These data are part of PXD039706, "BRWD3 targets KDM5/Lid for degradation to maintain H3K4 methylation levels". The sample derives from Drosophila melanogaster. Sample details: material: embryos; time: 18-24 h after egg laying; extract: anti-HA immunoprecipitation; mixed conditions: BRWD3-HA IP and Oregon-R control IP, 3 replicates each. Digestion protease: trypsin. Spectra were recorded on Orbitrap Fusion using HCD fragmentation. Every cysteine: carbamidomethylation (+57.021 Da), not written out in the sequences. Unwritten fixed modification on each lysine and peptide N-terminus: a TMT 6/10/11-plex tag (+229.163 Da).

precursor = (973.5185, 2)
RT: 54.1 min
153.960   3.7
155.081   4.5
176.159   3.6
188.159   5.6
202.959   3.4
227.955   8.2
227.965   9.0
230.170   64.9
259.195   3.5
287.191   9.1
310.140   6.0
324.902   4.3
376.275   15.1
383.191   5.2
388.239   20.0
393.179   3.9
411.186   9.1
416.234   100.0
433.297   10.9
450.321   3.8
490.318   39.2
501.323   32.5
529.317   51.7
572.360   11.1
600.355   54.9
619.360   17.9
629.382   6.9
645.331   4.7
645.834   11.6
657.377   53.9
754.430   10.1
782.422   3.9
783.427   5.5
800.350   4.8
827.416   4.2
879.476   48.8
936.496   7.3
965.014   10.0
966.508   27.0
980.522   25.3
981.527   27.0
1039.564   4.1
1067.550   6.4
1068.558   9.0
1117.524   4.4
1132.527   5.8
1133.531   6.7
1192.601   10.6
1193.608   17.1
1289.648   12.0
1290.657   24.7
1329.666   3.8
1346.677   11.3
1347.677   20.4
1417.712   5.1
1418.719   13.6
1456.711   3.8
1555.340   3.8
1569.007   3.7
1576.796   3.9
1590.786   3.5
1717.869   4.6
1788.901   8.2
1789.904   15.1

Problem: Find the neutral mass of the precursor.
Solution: It is 1945.022 Da, since (m/z − 1.00728) × 2 gives that value.

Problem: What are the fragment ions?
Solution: 155.081 -> int(GP); 230.170 -> cleaved tag; 259.195 -> a1+; 287.191 -> b1+; 310.140 -> int(PPD); 376.275 -> y1+; 388.239 -> a2+; 411.186 -> int(PPDT); 416.234 -> b2+; 433.297 -> y2+; 490.318 -> y3+; 501.323 -> a3+; 529.317 -> b3+; 572.360 -> a4+; 600.355 -> b4+; 619.360 -> y4+; 629.382 -> a5+; 645.331 -> y10++; 657.377 -> b5+; 754.430 -> b6+; 782.422 -> y5+; 879.476 -> y6+; 966.508 -> b8+; 980.522 -> y7+; 981.527 -> y7+ isotope; 1039.564 -> a9+; 1067.550 -> b9+; 1192.601 -> y9+; 1289.648 -> y10+; 1346.677 -> y11+; 1417.712 -> y12+; 1456.711 -> b12+

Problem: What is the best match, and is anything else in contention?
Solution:
#1 GEIAGPPDTPYEGGK: high